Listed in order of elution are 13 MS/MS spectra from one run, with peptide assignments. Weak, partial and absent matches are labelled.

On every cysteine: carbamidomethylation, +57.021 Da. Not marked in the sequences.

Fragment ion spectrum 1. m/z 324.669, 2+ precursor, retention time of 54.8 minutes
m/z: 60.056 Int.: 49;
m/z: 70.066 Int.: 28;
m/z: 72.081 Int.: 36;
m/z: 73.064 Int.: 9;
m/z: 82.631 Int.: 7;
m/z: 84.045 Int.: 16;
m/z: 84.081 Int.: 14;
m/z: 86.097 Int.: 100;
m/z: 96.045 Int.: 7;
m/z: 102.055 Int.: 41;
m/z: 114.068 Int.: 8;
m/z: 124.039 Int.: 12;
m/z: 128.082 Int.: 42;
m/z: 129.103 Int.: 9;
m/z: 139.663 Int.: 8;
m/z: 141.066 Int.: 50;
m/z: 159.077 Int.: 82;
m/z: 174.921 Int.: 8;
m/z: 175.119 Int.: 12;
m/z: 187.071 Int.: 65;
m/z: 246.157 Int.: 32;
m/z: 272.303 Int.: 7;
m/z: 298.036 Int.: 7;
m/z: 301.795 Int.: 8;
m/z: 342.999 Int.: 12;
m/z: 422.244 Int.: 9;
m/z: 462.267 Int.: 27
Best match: TSGGQAK
How sure: possible
Explained peaks:
129.103  y1-H2O
84.045  Q-NH3 immonium
84.081  K-NH3 immonium

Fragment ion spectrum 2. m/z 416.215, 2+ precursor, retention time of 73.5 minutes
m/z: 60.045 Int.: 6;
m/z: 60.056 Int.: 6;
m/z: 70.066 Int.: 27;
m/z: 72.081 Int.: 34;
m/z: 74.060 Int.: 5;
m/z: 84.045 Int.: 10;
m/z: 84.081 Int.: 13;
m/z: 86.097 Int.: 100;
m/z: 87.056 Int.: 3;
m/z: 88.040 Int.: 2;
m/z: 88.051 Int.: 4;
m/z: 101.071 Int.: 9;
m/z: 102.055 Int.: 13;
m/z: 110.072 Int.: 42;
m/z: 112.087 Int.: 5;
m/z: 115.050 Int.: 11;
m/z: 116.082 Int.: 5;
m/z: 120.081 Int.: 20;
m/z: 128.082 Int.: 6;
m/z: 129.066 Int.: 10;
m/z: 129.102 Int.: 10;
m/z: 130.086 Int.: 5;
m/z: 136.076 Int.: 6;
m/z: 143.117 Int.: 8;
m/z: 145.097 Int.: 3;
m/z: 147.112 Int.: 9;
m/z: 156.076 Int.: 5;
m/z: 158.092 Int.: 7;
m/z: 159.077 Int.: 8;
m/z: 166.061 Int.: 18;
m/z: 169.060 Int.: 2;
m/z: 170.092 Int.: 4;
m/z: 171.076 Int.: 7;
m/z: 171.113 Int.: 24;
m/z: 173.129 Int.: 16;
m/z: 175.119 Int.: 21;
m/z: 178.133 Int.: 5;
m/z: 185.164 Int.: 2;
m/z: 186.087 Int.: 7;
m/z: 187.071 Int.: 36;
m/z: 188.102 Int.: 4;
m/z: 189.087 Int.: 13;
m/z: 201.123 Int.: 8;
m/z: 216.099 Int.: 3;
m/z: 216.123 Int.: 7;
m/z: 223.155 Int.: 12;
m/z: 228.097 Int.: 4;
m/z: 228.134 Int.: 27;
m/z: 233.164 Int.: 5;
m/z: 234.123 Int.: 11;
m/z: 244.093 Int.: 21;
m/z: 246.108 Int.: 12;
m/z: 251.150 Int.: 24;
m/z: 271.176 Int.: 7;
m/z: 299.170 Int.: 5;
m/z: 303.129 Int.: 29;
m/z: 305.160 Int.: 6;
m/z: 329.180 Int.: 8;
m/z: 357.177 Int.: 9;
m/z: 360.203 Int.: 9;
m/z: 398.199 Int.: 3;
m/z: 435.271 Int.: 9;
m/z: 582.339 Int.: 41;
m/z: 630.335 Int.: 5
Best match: none found

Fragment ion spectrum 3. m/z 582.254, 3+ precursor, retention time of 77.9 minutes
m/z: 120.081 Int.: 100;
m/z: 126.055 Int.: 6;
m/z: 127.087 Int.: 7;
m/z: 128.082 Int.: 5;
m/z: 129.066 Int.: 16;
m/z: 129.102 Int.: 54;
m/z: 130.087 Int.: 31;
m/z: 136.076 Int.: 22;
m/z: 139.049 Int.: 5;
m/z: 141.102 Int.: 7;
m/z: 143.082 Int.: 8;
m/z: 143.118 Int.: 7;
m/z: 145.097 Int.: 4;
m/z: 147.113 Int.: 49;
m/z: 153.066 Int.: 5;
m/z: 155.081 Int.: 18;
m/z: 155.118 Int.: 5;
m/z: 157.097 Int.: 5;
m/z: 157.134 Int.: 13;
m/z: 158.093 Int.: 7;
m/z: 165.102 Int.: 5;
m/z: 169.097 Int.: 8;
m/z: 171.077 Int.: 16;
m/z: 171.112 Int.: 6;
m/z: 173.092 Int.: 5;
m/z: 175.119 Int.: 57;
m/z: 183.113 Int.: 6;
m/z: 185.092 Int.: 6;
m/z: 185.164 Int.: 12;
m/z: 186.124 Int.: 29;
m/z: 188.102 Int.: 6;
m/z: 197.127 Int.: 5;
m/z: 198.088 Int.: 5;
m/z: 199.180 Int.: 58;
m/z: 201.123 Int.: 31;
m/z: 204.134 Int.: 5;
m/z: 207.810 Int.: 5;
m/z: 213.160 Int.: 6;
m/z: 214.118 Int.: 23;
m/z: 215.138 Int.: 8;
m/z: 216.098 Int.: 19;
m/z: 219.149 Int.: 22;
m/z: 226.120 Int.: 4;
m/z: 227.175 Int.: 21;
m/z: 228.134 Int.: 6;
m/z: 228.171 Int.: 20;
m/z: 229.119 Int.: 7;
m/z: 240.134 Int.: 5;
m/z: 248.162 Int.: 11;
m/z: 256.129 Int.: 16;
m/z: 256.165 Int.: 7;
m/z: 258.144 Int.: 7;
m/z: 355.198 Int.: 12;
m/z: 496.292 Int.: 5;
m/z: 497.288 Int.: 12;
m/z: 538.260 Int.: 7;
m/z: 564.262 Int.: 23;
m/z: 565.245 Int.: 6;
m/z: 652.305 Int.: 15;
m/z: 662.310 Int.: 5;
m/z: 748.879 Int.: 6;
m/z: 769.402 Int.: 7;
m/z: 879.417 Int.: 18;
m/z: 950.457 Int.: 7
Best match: not identified

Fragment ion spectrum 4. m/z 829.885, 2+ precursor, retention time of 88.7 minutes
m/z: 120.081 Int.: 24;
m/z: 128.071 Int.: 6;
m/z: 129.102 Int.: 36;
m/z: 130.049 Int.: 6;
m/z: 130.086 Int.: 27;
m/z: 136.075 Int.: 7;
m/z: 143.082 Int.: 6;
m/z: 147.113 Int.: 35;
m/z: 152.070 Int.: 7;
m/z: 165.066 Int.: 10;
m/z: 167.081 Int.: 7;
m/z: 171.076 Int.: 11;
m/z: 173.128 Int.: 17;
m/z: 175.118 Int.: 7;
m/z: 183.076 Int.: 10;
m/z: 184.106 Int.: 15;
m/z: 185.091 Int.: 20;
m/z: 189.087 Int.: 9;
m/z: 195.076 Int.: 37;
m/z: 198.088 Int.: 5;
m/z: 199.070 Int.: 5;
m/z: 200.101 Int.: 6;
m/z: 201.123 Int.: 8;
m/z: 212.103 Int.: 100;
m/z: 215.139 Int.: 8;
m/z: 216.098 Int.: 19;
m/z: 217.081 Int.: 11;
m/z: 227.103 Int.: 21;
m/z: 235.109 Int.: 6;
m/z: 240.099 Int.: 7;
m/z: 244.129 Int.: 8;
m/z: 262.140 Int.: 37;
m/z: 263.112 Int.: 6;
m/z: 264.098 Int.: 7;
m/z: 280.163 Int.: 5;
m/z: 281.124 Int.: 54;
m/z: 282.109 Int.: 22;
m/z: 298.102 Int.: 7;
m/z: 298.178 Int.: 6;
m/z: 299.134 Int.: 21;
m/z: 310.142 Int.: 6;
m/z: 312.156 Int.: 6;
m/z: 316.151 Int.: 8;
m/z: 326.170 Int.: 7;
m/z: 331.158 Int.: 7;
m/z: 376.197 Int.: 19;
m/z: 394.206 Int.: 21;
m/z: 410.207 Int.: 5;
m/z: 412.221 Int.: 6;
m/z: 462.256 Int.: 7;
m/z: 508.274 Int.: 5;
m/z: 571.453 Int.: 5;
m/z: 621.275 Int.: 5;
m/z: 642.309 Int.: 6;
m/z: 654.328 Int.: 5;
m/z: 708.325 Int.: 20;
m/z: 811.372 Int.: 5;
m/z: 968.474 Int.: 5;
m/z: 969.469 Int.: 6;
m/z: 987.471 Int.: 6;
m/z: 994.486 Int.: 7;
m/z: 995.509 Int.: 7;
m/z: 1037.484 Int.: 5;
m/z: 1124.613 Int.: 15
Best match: no peptide assigned

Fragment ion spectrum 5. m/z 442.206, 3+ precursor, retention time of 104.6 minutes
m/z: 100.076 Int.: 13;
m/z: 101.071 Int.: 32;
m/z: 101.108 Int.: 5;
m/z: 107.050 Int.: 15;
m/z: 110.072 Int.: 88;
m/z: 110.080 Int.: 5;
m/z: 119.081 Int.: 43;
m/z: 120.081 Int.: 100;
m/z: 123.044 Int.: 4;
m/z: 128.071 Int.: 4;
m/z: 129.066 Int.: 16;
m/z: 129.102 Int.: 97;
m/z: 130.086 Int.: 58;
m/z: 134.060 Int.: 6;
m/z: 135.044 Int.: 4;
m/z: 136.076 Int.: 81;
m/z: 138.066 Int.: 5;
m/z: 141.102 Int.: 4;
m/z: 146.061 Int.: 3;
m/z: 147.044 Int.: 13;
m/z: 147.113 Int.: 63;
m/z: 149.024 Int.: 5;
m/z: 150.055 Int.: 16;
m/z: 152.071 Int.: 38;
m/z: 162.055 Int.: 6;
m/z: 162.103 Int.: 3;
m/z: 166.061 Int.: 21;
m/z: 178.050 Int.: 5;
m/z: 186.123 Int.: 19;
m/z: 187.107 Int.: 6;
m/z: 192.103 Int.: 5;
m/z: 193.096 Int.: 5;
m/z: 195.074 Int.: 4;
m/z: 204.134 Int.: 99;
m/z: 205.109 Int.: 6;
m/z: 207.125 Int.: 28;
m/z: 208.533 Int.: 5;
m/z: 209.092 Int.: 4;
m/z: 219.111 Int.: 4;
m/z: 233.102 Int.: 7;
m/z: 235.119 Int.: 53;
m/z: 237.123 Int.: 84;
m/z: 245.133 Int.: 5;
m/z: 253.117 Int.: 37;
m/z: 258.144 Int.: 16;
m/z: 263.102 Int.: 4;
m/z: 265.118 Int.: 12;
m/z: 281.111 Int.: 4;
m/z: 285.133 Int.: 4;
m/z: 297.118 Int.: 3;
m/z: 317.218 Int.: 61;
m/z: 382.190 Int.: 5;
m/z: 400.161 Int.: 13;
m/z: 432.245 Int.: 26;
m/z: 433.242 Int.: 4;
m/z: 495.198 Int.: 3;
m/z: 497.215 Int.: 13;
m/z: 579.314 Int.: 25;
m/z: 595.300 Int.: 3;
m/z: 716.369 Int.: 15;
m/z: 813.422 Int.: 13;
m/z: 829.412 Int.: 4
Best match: no reliable match

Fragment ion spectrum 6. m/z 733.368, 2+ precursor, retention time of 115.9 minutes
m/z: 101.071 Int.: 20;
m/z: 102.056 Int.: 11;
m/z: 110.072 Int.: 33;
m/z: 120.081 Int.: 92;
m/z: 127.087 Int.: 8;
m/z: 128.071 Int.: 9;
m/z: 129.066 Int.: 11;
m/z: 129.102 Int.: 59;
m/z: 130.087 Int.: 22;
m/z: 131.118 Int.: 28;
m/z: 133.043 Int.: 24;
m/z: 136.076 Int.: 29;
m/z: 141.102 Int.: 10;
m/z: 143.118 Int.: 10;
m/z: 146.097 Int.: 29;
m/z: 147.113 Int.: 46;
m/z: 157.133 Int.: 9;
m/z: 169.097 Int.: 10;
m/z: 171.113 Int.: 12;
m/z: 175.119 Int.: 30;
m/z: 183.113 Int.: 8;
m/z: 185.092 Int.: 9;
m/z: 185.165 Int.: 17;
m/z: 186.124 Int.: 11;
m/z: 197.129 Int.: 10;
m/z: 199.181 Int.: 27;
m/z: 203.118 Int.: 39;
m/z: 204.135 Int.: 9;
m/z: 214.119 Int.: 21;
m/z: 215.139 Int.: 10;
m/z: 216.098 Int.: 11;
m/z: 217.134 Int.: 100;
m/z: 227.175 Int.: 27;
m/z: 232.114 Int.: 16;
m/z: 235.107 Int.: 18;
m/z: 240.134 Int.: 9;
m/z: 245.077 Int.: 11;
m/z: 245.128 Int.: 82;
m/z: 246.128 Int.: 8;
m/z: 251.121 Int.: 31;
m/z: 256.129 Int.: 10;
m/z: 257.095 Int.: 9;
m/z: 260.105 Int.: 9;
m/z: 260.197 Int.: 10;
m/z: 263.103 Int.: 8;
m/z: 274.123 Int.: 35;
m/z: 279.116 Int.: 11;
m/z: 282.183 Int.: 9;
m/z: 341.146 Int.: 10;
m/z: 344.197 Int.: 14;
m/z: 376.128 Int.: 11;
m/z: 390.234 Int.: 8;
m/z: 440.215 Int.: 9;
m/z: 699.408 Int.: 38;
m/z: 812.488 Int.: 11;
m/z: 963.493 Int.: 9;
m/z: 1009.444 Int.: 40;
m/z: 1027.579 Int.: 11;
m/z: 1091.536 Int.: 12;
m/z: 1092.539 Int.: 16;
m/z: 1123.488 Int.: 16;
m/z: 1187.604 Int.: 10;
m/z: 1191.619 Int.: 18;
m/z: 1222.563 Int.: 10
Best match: FMCSQLPNEVLK
How sure: likely
Explained peaks:
147.113  y1
260.197  y2
699.408  y6
812.488  y7
1027.579  y9
1187.604  y10
279.116  b2
129.102  y1-H2O
130.087  y1-NH3
251.121  a2
341.146  int. PNE
376.128  int. CSQ
440.215  int. PNEV
101.071  Q immonium
102.056  E immonium
120.081  F immonium
133.043  C(cam) immonium

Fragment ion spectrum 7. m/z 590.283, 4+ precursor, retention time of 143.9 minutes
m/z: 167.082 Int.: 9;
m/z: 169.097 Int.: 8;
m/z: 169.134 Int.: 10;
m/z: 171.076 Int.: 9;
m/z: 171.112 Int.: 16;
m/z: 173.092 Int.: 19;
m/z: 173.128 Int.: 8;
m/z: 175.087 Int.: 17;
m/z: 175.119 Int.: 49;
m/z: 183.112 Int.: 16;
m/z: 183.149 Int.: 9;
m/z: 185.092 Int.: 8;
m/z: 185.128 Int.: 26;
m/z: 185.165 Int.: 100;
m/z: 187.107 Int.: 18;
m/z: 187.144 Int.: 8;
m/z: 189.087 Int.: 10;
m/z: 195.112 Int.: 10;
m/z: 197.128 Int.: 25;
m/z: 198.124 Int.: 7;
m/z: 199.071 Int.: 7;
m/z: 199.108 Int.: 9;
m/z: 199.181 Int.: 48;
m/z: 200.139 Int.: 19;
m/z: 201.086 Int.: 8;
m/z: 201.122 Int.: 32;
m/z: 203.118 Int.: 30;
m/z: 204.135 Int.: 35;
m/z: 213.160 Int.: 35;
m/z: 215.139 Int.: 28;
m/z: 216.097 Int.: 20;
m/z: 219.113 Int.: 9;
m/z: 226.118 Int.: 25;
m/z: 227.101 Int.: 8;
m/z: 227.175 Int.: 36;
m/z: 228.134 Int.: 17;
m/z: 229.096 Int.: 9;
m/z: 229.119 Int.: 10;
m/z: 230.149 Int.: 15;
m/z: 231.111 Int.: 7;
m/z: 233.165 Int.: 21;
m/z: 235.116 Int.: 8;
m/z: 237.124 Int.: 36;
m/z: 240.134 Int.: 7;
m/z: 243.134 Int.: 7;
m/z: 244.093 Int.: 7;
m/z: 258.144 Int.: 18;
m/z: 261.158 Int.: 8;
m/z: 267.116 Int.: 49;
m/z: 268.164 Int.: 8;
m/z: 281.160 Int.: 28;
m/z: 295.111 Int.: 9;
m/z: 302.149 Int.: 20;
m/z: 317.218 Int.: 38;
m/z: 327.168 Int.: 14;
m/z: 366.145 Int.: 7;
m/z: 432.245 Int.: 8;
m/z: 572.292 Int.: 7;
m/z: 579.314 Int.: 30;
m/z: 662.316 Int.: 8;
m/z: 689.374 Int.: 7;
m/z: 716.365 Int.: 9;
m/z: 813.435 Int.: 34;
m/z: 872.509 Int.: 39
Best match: none found

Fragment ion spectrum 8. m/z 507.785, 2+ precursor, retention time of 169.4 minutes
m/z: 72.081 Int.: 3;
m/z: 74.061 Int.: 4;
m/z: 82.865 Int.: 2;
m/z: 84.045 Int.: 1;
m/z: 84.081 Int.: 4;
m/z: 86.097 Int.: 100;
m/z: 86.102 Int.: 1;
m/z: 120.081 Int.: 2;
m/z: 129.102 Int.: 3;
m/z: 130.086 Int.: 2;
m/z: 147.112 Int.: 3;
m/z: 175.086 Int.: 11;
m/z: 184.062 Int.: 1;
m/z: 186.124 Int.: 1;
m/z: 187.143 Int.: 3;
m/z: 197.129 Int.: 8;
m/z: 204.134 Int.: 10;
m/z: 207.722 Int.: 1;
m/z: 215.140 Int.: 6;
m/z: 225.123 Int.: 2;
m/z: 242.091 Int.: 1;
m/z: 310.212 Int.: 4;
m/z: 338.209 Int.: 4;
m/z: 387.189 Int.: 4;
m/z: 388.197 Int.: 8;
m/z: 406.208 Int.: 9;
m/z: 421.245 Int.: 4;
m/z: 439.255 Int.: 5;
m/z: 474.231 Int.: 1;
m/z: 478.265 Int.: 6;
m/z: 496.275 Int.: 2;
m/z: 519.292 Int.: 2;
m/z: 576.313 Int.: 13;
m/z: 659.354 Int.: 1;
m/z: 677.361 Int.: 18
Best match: unassigned

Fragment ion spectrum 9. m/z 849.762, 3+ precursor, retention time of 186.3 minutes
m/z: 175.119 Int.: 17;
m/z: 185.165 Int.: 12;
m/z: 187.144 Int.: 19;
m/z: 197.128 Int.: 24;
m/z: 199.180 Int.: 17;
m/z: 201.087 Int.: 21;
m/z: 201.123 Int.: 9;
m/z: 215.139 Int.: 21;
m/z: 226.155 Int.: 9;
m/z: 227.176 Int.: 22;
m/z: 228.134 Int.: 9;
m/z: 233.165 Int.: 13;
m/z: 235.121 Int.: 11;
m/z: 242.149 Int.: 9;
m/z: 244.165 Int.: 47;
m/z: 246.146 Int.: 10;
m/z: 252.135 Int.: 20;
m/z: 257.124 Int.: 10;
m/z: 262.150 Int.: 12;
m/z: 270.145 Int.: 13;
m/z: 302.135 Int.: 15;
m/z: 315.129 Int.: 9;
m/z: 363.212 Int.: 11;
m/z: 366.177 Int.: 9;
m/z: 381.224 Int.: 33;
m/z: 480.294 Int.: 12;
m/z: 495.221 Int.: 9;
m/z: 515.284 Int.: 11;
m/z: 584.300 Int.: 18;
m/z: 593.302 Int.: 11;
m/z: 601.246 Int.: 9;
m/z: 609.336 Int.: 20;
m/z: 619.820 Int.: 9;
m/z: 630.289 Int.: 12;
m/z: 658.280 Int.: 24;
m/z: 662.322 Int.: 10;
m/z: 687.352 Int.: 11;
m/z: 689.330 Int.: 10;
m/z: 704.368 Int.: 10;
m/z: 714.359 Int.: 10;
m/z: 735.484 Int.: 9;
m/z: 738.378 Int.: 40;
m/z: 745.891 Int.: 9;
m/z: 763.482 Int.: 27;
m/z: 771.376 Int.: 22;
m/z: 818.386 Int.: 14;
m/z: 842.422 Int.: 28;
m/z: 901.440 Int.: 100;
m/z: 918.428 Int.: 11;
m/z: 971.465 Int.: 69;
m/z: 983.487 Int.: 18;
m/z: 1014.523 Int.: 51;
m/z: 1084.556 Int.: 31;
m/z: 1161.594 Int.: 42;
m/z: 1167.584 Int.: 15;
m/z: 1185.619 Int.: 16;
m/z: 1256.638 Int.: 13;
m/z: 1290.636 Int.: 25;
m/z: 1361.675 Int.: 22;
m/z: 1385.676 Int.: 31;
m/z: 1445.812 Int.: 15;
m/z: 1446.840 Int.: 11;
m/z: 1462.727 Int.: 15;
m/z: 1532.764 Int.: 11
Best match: not identified

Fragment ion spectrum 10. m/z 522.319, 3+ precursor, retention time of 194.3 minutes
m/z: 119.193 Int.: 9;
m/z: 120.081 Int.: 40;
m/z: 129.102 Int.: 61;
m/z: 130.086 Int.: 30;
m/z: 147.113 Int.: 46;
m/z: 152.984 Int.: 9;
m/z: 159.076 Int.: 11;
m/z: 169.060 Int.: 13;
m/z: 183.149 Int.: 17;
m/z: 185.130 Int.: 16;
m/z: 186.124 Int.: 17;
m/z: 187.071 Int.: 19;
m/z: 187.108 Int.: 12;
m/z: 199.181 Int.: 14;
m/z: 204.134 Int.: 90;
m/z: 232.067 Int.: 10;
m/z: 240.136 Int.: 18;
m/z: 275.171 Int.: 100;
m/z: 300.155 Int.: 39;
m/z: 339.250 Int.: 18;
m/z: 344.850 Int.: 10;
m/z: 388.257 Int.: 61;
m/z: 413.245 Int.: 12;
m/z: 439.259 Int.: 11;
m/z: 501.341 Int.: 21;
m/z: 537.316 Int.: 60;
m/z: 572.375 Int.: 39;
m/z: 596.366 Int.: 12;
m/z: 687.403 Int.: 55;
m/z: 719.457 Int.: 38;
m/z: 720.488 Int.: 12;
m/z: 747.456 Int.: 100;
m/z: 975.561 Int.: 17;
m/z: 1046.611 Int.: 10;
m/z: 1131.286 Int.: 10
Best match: EGVLRPLLDALLAGK
How sure: confident
Calculated mass: 1563.9348 Da
Explained intensity: 79%
Residues whose order the peaks leave open: E1-G2, V3-L8
Explained peaks:
147.113  y1
204.134  y2
275.171  y3
388.257  y4
501.341  y5
572.375  y6
687.403  y7
187.071  b2
129.102  y1-H2O
130.086  y1-NH3
186.124  y2-H2O
187.108  y2-NH3
169.060  b2-H2O
537.316  b5-H2O
747.456  b7-H2O
975.561  b9-H2O
1046.611  b10-H2O
159.076  a2
185.130  int. AL
300.155  int. LDA
439.259  int. PLLD

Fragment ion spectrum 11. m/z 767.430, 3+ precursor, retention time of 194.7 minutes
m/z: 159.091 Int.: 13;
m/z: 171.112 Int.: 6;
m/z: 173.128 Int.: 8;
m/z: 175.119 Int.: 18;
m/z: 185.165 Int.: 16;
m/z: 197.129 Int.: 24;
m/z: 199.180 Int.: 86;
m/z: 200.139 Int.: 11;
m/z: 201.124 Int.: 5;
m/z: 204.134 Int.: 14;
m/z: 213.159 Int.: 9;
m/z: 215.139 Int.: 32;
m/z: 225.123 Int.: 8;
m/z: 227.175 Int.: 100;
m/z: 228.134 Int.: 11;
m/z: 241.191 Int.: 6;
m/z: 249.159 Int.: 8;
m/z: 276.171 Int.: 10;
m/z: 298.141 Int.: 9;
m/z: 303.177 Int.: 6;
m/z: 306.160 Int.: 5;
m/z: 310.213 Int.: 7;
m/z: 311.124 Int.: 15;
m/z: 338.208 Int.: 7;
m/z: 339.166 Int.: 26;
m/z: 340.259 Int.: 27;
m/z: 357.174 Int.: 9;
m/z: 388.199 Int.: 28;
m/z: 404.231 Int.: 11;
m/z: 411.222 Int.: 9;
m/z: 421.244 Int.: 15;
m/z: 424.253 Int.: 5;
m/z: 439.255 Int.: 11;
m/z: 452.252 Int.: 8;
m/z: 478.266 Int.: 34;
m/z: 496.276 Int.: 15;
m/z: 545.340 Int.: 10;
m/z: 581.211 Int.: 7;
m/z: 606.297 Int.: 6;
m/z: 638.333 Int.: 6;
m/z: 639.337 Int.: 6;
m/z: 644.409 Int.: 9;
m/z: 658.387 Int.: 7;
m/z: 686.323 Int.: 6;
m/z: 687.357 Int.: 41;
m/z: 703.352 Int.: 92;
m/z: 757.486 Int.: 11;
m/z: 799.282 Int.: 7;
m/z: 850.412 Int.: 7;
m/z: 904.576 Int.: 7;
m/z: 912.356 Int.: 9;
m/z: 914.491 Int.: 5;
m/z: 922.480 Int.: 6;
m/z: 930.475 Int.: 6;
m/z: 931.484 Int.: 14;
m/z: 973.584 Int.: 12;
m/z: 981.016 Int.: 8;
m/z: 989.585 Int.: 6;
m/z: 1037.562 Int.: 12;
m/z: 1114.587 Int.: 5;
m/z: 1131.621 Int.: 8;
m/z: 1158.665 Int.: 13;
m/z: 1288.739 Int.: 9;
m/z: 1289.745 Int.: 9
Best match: unknown

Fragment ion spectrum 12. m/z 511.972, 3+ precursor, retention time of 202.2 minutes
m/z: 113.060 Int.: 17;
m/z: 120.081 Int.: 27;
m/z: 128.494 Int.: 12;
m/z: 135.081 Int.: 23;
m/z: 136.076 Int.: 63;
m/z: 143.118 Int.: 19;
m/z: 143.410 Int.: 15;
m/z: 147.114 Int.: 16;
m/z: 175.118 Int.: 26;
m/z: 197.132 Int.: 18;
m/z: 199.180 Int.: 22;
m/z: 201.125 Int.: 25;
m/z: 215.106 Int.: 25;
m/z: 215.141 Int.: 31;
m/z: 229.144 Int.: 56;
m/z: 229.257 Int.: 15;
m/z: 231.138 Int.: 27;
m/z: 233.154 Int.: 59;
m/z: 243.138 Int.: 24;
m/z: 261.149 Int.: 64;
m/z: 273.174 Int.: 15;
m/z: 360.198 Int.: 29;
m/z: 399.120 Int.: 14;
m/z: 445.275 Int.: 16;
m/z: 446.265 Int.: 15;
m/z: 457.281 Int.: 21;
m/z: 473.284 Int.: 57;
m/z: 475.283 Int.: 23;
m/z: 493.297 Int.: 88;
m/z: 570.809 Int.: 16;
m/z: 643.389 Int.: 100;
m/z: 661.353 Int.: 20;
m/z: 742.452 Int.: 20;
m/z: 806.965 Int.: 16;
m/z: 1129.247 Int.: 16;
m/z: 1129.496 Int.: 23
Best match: LTVYTTLVGLLNAR
How sure: probable
Calculated mass: 1532.8926 Da
Explained intensity: 34%
Residues whose order the peaks leave open: L1-T2, V3-L7, G9-L10, N12-A13
Explained peaks:
175.118  y1
360.198  y3
473.284  y4
643.389  y6
742.452  y7
215.141  b2
197.132  b2-H2O
661.353  b6-H2O
136.076  Y immonium

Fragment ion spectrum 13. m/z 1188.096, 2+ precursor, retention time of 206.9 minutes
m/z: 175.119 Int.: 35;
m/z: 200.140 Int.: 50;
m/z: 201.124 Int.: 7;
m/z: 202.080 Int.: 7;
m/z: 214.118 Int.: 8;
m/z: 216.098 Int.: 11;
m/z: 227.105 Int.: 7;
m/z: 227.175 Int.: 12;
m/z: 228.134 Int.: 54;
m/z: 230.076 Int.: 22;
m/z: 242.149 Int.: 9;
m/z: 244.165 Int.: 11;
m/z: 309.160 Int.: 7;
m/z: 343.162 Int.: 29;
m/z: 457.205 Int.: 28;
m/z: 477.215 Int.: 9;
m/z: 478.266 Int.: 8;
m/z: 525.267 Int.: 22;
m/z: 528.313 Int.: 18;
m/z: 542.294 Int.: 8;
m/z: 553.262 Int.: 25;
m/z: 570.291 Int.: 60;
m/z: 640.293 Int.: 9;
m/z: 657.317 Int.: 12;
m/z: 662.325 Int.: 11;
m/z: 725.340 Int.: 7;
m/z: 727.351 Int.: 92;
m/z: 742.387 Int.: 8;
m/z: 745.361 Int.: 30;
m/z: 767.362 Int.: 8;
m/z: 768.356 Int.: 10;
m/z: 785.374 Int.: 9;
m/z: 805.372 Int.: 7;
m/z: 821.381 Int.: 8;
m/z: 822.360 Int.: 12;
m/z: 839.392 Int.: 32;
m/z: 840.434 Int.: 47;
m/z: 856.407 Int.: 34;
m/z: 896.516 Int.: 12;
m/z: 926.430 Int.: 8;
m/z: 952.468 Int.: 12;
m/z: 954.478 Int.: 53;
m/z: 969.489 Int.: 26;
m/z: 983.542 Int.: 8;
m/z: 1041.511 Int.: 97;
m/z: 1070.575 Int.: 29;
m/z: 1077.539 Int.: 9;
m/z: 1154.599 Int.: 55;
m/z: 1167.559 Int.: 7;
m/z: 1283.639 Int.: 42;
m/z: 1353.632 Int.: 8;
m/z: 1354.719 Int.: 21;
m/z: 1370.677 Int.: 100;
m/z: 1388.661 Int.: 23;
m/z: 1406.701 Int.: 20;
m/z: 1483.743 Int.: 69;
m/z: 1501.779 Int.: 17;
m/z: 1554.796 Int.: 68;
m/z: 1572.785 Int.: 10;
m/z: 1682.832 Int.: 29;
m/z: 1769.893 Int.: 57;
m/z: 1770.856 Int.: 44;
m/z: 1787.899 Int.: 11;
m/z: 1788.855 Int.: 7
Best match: no peptide assigned

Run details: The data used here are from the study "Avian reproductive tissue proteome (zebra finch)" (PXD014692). Species sampled: Taeniopygia guttata. Digestion of the proteins employed trypsin. Fragmentation: HCD; instrument: Q Exactive.